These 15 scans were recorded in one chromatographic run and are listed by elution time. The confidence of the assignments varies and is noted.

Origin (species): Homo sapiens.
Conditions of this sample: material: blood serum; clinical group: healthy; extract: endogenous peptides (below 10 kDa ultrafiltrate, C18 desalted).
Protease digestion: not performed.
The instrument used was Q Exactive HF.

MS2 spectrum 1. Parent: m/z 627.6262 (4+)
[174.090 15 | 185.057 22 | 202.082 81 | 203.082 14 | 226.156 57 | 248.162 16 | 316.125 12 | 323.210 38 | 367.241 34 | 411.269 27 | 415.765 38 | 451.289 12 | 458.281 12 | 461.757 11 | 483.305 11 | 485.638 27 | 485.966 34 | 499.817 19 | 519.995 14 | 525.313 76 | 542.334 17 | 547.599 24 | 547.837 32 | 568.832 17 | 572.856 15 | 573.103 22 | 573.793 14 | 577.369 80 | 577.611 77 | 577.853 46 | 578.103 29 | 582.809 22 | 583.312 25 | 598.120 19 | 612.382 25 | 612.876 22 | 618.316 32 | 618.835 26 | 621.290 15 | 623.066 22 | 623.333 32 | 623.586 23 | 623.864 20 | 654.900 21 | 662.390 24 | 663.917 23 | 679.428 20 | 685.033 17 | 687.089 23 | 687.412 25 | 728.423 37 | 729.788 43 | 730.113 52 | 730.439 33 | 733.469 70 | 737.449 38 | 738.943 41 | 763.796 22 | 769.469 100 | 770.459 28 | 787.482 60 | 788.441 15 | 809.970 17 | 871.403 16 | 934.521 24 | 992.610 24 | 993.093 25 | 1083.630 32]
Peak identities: {"769.469": "y22³⁺", "202.082": "b2", "525.313": "y15³⁺", "787.482": "y15²⁺", "738.943": "y14²⁺", "730.439": "y14-NH3²⁺", "1083.630": "y10", "411.269": "internal KPKG", "992.610": "y19²⁺", "185.057": "b2-NH3", "654.900": "y12²⁺", "542.334": "y10²⁺", "248.162": "y2", "788.441": "b8-H2O", "174.090": "a2", "458.281": "y8²⁺"}
Peptide call: SNPPKPKGKPPAPKPASPKKNIKT (fairly confident, 90%)
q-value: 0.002

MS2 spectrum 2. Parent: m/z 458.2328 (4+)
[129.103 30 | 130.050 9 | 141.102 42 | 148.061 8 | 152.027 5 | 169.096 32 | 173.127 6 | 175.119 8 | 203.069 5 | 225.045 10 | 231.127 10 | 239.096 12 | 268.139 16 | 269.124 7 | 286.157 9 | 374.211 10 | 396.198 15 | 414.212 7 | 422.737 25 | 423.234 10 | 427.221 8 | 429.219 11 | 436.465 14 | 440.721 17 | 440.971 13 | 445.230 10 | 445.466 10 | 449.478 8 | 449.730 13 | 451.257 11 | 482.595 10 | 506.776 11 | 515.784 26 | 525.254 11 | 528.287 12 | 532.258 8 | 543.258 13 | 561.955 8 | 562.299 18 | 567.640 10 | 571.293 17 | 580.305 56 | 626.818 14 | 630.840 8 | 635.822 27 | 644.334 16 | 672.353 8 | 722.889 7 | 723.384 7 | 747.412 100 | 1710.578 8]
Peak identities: {"580.305": "y9²⁺", "635.822": "y10-NH3²⁺", "515.784": "y8²⁺", "571.293": "y9-H2O²⁺", "268.139": "b2-H2O", "644.334": "y10²⁺", "396.198": "b3-H2O", "543.258": "b4", "451.257": "y7²⁺", "506.776": "y8-H2O²⁺", "130.050": "y1-H2O", "148.061": "y1", "414.212": "b3", "269.124": "b2-NH3"}
Peptide call: ERQEQEEARRKLEE (fairly confident, 90%)
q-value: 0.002

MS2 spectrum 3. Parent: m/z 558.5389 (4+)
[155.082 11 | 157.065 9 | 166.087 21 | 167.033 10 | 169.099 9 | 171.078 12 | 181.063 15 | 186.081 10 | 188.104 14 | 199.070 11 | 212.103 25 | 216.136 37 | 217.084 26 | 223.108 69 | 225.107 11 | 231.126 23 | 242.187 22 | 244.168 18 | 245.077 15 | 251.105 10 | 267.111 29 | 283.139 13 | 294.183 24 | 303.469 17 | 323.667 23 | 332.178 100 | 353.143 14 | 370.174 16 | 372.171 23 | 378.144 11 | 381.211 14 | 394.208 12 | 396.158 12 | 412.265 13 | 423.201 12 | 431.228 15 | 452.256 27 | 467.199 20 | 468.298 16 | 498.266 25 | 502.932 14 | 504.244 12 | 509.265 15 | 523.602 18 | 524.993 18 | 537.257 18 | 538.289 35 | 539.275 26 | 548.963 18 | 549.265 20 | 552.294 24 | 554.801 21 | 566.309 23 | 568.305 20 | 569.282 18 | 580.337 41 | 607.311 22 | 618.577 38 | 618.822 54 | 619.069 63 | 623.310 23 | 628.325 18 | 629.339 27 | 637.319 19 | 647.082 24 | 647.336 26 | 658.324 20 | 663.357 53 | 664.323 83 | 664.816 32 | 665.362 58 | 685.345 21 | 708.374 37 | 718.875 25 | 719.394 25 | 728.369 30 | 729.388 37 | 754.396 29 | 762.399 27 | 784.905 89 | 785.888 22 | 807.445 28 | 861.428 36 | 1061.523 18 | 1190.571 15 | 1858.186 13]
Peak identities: {"332.178": "y6²⁺", "784.905": "b14²⁺", "663.357": "y6", "708.374": "b6", "452.256": "y4", "762.399": "y14²⁺", "718.875": "b13-H2O²⁺", "498.266": "internal PNASK", "294.183": "y2", "323.667": "y6-NH3²⁺", "242.187": "b2", "685.345": "y12²⁺", "166.087": "y1", "549.265": "y5-NH3", "637.319": "b5", "523.602": "b14³⁺", "370.174": "internal PNAS", "381.211": "y3", "283.139": "internal PNA", "394.208": "b7-H2O²⁺"}
Peptide call: IKHEEAPGHRPTTNPNASKF (fairly confident, 90%)
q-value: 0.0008

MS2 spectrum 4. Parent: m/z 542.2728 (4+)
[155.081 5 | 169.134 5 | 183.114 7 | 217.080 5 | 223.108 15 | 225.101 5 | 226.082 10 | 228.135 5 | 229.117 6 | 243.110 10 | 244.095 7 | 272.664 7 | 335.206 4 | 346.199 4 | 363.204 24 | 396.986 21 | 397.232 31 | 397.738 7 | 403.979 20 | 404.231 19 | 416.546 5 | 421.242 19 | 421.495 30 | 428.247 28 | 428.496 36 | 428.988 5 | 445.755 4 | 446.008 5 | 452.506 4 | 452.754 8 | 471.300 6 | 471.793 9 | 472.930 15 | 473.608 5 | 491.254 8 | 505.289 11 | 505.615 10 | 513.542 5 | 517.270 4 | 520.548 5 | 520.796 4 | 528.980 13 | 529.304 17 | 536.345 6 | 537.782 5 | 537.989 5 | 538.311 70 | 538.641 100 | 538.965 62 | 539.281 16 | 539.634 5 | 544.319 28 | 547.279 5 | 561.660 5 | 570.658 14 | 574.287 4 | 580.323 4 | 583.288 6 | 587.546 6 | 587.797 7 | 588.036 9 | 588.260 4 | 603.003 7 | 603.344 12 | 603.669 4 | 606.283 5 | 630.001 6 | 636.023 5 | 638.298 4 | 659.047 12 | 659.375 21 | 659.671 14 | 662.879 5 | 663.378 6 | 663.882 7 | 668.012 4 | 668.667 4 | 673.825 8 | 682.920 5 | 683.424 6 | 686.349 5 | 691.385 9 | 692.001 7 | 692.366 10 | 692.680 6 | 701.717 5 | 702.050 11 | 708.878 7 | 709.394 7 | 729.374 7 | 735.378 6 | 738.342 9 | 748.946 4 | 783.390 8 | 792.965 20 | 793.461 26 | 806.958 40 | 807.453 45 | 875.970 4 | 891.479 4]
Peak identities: {"544.319": "y5", "738.342": "b14²⁺", "691.385": "y6", "673.825": "b13²⁺", "272.664": "y5²⁺", "891.479": "y8", "346.199": "y6²⁺", "638.298": "b12²⁺"}
Peptide call: NTKESSSHHPGIAEFPSRGK (tentative, 60%)

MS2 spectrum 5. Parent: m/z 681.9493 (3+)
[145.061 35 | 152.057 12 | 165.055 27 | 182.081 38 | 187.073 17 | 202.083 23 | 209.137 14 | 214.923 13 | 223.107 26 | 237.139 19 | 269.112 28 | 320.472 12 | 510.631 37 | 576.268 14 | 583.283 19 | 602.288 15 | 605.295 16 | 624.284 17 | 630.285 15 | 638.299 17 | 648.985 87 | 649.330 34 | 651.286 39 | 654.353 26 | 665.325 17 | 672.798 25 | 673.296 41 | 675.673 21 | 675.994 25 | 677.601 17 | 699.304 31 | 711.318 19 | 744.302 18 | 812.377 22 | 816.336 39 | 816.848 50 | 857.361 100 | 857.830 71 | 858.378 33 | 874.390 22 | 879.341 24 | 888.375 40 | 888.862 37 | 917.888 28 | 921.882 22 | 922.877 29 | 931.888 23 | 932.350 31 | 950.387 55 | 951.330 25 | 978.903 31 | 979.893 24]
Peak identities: {"857.361": "y15²⁺", "950.387": "y17²⁺", "888.375": "b17²⁺", "816.336": "b15²⁺", "651.286": "b12²⁺", "182.081": "y1", "145.061": "b2", "978.903": "y18²⁺", "922.877": "b18-H2O²⁺", "269.112": "y2", "931.888": "b18²⁺", "202.083": "b3", "921.882": "y16²⁺"}
Peptide call: SGGEGMEPERRDSQDGSSY (fairly confident, 90%)
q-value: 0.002

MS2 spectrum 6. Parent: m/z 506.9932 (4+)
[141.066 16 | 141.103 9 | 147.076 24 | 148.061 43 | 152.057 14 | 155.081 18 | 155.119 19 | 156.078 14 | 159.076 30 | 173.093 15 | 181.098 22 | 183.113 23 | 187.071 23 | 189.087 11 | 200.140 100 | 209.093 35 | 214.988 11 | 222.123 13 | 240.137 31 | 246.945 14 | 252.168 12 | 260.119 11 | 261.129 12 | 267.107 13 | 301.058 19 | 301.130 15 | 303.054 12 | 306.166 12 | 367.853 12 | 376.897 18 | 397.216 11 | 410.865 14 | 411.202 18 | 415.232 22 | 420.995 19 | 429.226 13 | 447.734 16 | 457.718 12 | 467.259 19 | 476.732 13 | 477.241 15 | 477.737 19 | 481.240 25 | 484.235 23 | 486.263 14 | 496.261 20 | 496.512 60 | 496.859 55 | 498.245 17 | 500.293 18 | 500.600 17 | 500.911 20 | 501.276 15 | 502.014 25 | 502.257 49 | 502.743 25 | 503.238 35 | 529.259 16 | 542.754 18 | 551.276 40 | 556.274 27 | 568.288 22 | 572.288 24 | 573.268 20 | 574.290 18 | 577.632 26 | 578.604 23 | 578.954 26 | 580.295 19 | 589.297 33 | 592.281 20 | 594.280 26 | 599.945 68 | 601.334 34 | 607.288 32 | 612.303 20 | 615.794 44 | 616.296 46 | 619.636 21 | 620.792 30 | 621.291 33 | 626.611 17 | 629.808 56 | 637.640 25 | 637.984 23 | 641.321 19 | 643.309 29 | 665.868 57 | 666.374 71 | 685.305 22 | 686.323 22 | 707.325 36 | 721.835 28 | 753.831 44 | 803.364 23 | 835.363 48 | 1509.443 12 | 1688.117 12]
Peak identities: {"200.140": "a2", "599.945": "y15³⁺", "502.257": "b4-NH3", "835.363": "y14²⁺", "753.831": "y13²⁺", "707.325": "y7", "621.291": "y11²⁺ M+1", "620.792": "y11²⁺", "721.835": "y13-CH4SO²⁺", "556.274": "y10²⁺", "502.743": "prec-NH3⁴⁺", "637.640": "y16³⁺", "803.364": "y14-CH4SO²⁺", "685.305": "y12²⁺", "501.276": "b4-H2O", "429.226": "internal KYH", "457.718": "b7²⁺", "260.119": "y3"}
Peptide call: NIKYHEEFEKSRM(ox)GPSG (confident, 99%)
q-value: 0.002

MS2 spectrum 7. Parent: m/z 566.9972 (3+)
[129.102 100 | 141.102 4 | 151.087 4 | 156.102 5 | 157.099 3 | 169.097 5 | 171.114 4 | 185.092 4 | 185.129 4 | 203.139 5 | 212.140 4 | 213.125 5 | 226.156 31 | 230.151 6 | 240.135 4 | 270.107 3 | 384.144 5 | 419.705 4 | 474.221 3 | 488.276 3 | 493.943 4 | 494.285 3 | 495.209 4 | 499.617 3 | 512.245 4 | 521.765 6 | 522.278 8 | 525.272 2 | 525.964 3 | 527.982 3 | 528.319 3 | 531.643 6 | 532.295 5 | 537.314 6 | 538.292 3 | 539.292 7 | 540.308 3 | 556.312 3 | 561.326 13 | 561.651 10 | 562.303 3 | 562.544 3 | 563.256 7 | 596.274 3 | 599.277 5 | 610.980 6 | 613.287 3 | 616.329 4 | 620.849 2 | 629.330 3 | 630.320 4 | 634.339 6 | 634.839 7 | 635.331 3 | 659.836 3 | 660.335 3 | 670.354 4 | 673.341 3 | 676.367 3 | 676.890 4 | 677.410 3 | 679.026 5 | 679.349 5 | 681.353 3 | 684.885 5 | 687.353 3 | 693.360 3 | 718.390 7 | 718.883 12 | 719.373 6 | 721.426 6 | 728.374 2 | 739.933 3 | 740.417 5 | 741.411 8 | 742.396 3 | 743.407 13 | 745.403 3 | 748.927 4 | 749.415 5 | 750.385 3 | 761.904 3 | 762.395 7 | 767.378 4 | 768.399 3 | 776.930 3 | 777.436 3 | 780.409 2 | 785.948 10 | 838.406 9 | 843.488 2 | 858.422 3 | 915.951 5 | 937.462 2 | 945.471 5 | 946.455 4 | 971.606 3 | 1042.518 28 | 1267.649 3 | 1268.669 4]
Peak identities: {"561.326": "prec-NH3³⁺", "785.948": "y13²⁺", "721.426": "y12²⁺", "230.151": "y4²⁺", "684.885": "b11²⁺", "740.417": "b12-NH3²⁺", "203.139": "y2", "185.092": "b3-H2O²⁺", "240.135": "b2-H2O", "185.129": "y2-H2O", "748.927": "b12²⁺", "777.436": "y13-NH3²⁺", "971.606": "y8", "739.933": "b12-H2O²⁺", "776.930": "y13-H2O²⁺", "843.488": "y7", "620.849": "b10²⁺", "728.374": "b6"}
Peptide call: KEEELVKVREKQLA (fairly confident, 90%)
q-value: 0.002
Likely also present: KTPDGNKSPAPKPSDLRPGDVS (4+), giving y5 474.221, y6 630.320, y7 743.407, y9 945.471, y10 1042.518

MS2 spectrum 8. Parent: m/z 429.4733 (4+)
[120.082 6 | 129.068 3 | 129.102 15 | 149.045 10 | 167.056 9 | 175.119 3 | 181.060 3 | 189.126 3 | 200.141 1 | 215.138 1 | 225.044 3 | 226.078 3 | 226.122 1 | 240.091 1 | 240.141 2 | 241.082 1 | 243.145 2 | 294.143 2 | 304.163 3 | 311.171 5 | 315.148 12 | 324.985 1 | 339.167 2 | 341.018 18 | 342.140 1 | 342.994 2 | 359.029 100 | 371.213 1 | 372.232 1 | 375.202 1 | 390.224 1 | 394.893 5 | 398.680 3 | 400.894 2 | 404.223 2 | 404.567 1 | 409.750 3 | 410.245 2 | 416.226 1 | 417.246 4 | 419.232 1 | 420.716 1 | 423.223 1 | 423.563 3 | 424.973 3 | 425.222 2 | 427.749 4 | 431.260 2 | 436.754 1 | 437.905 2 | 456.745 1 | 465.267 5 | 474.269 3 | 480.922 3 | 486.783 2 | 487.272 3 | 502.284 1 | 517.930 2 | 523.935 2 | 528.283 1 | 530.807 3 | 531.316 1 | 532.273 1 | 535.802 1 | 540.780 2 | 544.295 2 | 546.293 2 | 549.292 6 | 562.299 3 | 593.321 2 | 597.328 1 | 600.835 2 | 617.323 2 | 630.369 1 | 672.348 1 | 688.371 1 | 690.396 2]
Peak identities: {"417.246": "y3", "175.119": "y1", "304.163": "y2", "424.973": "prec-H2O⁴⁺", "546.293": "y4", "400.894": "y10³⁺", "617.323": "y5", "600.835": "y10²⁺", "544.295": "y9²⁺", "486.783": "y8²⁺", "540.780": "b9-H2O²⁺", "425.222": "prec-NH3⁴⁺", "528.283": "y4-H2O", "688.371": "y6"}
Peptide call: QQEELDRKAAELER (fairly confident, 90%)
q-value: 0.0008

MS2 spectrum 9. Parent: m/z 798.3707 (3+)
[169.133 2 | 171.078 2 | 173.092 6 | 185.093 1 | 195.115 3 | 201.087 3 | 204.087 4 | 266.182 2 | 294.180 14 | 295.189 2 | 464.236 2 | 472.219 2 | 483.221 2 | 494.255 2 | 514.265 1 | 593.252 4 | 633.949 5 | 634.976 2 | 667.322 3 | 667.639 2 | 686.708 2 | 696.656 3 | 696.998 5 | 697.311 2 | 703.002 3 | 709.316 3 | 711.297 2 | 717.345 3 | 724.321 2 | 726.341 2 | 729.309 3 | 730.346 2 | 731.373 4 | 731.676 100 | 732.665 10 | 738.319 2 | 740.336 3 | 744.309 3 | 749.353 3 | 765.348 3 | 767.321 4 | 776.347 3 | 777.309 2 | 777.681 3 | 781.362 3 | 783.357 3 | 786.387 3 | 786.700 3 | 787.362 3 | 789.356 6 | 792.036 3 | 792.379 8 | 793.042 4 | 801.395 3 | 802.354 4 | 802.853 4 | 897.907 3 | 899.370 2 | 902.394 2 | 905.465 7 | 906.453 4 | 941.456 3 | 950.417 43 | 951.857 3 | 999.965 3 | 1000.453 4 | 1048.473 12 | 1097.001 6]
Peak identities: {"731.676": "y21³⁺", "950.417": "y18²⁺", "294.180": "internal PPV", "1048.473": "y20²⁺", "792.379": "prec-H2O³⁺", "1097.001": "y21²⁺", "173.092": "a2", "802.853": "y15²⁺ M+1", "593.252": "y5", "802.354": "y15²⁺", "999.965": "y19²⁺", "201.087": "b2", "709.316": "y13²⁺", "483.221": "internal PAQGE", "494.255": "b5"}
Peptide call: AEPPVPAQGEAPGEQARDERSDS (fairly confident, 90%)
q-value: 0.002

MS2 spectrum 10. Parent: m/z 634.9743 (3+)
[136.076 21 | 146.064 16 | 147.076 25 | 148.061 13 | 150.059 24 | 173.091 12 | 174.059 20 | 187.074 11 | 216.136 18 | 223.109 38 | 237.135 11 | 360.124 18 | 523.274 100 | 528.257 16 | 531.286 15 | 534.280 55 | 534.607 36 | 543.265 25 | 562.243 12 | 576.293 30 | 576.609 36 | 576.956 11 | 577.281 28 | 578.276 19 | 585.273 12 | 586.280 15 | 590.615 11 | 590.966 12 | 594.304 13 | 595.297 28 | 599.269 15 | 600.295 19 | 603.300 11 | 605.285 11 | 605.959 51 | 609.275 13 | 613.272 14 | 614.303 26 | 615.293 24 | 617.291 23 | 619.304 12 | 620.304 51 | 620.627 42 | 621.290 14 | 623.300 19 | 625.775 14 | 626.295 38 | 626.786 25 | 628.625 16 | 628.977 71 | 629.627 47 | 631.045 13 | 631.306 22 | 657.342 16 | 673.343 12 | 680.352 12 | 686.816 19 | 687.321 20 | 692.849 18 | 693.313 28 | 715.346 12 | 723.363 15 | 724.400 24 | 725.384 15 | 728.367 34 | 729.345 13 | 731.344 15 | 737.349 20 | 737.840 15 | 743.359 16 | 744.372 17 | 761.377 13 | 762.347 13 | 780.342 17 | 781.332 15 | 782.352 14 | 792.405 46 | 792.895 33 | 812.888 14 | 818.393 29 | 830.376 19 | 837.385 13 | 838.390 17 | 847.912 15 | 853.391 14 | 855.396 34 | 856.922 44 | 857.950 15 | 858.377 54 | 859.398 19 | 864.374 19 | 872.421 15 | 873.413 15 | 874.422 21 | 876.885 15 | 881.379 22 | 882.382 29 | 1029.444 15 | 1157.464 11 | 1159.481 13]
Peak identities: {"523.274": "y10²⁺", "628.977": "prec-H2O³⁺", "534.280": "y16³⁺", "858.377": "b8", "792.405": "y16-NH3²⁺", "856.922": "y17-NH3²⁺", "728.367": "y14-NH3²⁺", "855.396": "b16-NH3²⁺", "818.393": "y8", "543.265": "b10²⁺", "737.349": "b14²⁺", "687.321": "b13²⁺ M+1", "174.059": "b1", "686.816": "b13²⁺", "360.124": "b3", "692.849": "y13-NH3²⁺", "657.342": "y12-NH3²⁺", "146.064": "a1", "743.359": "y7-H2O", "531.286": "y5", "729.345": "b7", "761.377": "y7"}
Peptide call: (ac)-MEGAAAREARGTETPRAS (fairly confident, 90%)
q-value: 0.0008

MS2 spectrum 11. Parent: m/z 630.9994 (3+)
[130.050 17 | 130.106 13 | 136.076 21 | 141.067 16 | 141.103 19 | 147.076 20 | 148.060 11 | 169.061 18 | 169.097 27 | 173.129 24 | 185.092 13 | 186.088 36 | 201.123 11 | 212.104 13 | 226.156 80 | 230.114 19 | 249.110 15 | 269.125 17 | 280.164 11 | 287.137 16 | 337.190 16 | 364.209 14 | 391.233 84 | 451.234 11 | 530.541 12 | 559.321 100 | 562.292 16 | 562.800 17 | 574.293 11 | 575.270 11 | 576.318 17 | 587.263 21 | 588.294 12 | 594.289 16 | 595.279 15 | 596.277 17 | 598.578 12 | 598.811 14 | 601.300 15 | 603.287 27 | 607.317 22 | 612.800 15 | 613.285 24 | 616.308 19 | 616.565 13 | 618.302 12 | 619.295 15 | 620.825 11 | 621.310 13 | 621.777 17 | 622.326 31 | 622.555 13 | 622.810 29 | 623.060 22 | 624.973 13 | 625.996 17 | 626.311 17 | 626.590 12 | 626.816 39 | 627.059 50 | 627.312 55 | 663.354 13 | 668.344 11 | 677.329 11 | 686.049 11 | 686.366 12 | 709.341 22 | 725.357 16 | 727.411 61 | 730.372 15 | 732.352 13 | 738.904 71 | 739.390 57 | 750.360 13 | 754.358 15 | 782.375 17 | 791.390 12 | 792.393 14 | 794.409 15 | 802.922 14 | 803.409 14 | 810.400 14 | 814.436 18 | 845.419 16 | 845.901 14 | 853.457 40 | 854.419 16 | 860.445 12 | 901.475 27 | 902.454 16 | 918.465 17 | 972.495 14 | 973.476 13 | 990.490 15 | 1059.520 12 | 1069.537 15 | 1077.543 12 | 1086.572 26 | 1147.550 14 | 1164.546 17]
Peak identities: {"559.321": "y5", "391.233": "y3", "738.904": "y15²⁺", "727.411": "y7", "853.457": "y17²⁺", "186.088": "b2", "622.810": "b13-NH3²⁺", "901.475": "y9", "607.317": "y18³⁺", "814.436": "y8", "169.061": "b2-NH3", "269.125": "b3-H2O", "902.454": "b9-NH3", "725.357": "b7", "287.137": "b3", "794.409": "y16-NH3²⁺", "1147.550": "b12-NH3", "972.495": "b10-H2O", "802.922": "y16²⁺", "364.209": "y7²⁺", "973.476": "b10-NH3", "1077.543": "b11", "1059.520": "b11-H2O", "668.344": "b6", "280.164": "y5²⁺", "451.234": "y9²⁺"}
Peptide call: ANTQPRGPPASSPAPAPKF (confident, 99%)
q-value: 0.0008

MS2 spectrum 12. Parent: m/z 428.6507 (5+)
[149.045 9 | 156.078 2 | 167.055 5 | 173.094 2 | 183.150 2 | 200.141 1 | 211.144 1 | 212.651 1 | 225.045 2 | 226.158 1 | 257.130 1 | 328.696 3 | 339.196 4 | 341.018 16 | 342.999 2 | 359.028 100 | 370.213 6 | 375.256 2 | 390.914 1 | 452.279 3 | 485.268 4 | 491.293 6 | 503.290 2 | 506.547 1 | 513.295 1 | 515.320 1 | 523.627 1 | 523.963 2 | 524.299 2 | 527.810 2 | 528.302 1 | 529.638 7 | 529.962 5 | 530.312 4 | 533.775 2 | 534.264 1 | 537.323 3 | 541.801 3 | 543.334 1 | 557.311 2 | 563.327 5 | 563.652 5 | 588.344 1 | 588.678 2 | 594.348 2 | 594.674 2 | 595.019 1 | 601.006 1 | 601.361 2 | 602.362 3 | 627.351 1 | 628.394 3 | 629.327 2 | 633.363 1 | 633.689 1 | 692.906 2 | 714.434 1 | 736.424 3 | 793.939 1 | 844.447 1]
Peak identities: {"529.638": "y14³⁺", "491.293": "y13³⁺", "563.327": "y15³⁺", "339.196": "b3", "602.362": "y6", "452.279": "b4", "628.394": "y11²⁺", "736.424": "y13²⁺", "692.906": "y12²⁺", "793.939": "y14²⁺", "627.351": "b16³⁺", "633.363": "y17³⁺", "515.320": "y5", "601.006": "y16³⁺", "513.295": "b13³⁺"}
Peptide call: (ac)-AKPLTDSEKRKQISVRGLA (confident, 99%)
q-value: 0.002

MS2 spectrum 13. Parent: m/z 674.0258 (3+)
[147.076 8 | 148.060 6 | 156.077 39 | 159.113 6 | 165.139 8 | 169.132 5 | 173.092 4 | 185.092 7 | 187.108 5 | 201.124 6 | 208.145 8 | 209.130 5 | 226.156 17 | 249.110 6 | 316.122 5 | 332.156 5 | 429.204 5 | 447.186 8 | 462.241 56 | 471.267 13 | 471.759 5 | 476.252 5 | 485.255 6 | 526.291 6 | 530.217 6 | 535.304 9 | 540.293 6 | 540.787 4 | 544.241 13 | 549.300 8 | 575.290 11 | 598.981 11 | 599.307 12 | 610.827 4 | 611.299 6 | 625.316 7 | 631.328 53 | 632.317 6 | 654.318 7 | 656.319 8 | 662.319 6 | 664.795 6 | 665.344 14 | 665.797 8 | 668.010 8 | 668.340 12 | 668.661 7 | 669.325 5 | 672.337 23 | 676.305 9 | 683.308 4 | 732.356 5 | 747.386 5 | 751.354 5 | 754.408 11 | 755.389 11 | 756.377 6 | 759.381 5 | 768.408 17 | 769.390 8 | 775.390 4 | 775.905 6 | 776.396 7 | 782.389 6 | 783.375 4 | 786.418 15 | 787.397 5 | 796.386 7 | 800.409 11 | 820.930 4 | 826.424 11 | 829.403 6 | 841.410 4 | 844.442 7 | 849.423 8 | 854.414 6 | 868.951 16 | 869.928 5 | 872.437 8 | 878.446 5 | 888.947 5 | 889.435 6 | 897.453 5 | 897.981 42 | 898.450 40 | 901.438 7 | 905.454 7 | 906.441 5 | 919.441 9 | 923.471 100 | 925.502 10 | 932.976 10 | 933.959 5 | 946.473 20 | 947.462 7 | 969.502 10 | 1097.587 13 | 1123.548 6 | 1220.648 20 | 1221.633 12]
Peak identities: {"923.471": "y9", "462.241": "y9²⁺", "631.328": "y18³⁺", "156.077": "y1", "672.337": "b6", "1220.648": "y12", "946.473": "y18²⁺", "226.156": "b2", "544.241": "internal PPFSD", "1097.587": "b10", "668.340": "prec-NH3³⁺", "826.424": "y8", "755.389": "y7", "598.981": "y17³⁺", "208.145": "b2-H2O", "447.186": "internal PFSD", "549.300": "b10²⁺", "668.010": "prec-H2O³⁺", "849.423": "y16²⁺", "654.318": "b6-H2O", "905.454": "y9-H2O", "540.293": "b10-H2O²⁺", "889.435": "y17-NH3²⁺", "775.905": "y15²⁺", "888.947": "y17-H2O²⁺", "906.441": "y9-NH3", "209.130": "b2-NH3", "610.827": "y12²⁺", "540.787": "b10-NH3²⁺"}
Peptide call: KPPFSDKPSIPAGRSLGEH (confident, 99%)
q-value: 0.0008

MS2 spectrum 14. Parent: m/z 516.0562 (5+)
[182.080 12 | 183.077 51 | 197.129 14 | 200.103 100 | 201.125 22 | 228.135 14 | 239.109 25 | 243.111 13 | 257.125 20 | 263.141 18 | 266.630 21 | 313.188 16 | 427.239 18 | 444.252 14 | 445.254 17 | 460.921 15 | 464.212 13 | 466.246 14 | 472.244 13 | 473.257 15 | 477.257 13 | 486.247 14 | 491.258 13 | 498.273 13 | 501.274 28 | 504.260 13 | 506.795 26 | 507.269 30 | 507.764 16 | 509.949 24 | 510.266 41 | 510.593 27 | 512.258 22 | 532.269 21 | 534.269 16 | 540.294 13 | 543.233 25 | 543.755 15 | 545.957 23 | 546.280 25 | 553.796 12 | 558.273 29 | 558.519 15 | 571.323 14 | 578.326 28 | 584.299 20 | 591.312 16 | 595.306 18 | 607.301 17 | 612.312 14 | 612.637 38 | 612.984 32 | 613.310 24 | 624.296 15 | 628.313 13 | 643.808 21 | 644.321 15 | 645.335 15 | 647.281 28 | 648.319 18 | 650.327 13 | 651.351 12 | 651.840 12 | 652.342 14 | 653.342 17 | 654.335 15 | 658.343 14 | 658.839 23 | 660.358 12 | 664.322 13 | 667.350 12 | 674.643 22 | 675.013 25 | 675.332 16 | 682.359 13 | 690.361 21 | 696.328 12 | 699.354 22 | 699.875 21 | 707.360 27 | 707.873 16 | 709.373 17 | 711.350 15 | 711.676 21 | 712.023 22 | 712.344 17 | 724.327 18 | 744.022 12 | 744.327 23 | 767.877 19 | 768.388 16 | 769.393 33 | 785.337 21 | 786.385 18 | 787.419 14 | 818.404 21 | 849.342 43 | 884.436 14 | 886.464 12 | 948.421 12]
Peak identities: {"200.103": "b2", "183.077": "b2-NH3", "849.342": "y7", "612.637": "y16³⁺", "647.281": "y5", "543.233": "y9²⁺", "239.109": "y2-H2O", "699.354": "y12²⁺", "512.258": "y13³⁺", "266.630": "y4²⁺", "818.404": "y14²⁺", "257.125": "y2", "767.877": "y13²⁺", "724.327": "b7-NH3", "313.188": "b3", "612.312": "b6", "682.359": "b13²⁺", "948.421": "y8", "667.350": "y12-CH4SO²⁺"}
Peptide call: AQINQGESITHALKHVSDDM(ox)KTH (confident, 99%)
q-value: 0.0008

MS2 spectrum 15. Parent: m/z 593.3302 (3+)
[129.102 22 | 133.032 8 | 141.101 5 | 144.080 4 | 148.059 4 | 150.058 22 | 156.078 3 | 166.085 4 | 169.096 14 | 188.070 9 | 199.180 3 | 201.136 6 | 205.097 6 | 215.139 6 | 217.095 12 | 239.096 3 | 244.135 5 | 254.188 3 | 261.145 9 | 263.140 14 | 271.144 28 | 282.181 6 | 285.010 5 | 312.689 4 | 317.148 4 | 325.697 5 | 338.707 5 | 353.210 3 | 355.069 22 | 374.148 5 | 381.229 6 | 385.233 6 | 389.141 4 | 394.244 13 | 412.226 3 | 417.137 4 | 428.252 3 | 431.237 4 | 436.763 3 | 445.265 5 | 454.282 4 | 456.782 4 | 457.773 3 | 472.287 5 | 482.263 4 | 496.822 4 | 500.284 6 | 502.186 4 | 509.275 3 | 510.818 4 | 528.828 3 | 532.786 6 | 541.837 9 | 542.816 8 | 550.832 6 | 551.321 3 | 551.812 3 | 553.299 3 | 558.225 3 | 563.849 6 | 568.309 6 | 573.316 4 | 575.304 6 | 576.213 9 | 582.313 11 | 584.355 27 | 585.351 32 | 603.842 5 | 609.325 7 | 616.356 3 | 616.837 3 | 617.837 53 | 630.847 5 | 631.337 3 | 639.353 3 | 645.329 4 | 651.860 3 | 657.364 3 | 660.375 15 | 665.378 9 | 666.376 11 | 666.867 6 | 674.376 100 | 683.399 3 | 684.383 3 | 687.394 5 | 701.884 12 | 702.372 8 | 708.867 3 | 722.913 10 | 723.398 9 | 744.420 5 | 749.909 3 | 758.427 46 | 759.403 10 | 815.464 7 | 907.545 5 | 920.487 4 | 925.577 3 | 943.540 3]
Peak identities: {"674.376": "b13²⁺", "617.837": "b12²⁺", "758.427": "b15²⁺", "150.058": "y1", "263.140": "y2", "582.313": "b11²⁺", "722.913": "b14²⁺", "665.378": "b13-H2O²⁺", "609.325": "b12-NH3²⁺", "282.181": "internal ALP", "532.786": "b10²⁺", "573.316": "b11-H2O²⁺", "431.237": "y4", "749.909": "b15-NH3²⁺"}
Peptide call: NRVGKVEHGSVALPAIM (fairly confident, 90%)
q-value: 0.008